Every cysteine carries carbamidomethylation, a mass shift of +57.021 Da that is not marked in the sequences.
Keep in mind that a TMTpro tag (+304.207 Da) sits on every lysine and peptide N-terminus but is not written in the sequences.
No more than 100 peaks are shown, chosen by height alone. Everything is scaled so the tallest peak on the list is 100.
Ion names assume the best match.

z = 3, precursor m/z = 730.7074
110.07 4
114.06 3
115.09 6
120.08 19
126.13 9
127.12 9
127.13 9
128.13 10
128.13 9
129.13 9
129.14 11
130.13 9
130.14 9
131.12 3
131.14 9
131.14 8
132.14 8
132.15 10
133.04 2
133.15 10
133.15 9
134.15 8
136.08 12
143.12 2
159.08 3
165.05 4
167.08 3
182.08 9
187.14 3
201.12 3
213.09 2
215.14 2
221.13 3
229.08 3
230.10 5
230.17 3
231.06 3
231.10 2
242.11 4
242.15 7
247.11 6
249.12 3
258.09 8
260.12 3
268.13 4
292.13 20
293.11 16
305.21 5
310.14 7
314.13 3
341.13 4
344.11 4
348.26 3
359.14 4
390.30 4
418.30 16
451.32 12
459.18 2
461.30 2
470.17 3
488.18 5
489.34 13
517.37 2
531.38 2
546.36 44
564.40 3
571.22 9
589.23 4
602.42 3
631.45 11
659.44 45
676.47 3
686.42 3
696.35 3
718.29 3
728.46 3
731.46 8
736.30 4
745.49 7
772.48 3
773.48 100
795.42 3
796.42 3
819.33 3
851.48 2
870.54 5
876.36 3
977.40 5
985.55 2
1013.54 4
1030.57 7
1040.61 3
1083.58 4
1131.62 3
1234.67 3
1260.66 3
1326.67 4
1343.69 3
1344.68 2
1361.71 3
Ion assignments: 120.08 F immonium; 126.13 tag reporter; 127.12 tag reporter; 127.13 tag reporter; 128.13 tag reporter; 128.13 tag reporter; 129.13 tag reporter; 129.14 tag reporter; 130.13 tag reporter; 130.14 tag reporter; 131.14 tag reporter; 131.14 tag reporter; 132.14 tag reporter; 132.15 tag reporter; 133.04 C(cam) immonium; 133.15 tag reporter; 133.15 tag reporter; 134.15 tag reporter; 136.08 Y immonium; 159.08 internal-TG; 182.08 y1; 187.14 internal-TL-CO; 213.09 internal-TE-H2O; 215.14 internal-TL; 221.13 internal-TF-CO; 230.10 internal-PC-CO; 231.10 internal-TE; 242.11 internal-TGT-H2O; 242.15 internal-LQ; 249.12 internal-TF; 258.09 internal-PC; 260.12 internal-TGT; 292.13 y2-H2O; 293.11 y2-NH3; 305.21 cleaved tag; 310.14 y2; 341.13 internal-PCT-H2O; 359.14 internal-PCT; 390.30 a1; 418.30 b1; 488.18 internal-PCTE; 489.34 b2; 546.36 b3; 589.23 internal-PCTET; 631.45 a4; 659.44 b4; 736.30 internal-PCTETF; 745.49 a5; 773.48 b5; 870.54 b6; 1013.54 b7-NH3; 1030.57 b7; 1131.62 b8; 1260.66 b9; 1343.69 b10-H2O; 1344.68 b10-H2O M+1; 1361.71 b10
Call: LAGINPCTETFTGTLQY
Probability: 99%
Alternatives: n/a
Mods: only the fixed ones | Elemental formula: C91[13C]7H153N21[15N]2O31S | Calculated mass: 2189.0999 Da | Share of listed intensity explained: 79% | Order taken from the database: F11-L15

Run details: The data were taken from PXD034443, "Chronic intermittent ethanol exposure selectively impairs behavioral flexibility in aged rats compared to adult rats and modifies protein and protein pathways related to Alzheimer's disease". Sample from Rattus norvegicus. Sample details: material: hippocampus; time: young adult (8 weeks old at start); tmt mix: ethanol gavage and water gavage rats; fraction: 5. enzyme=trypsin. Spectra were acquired on Q Exactive HF.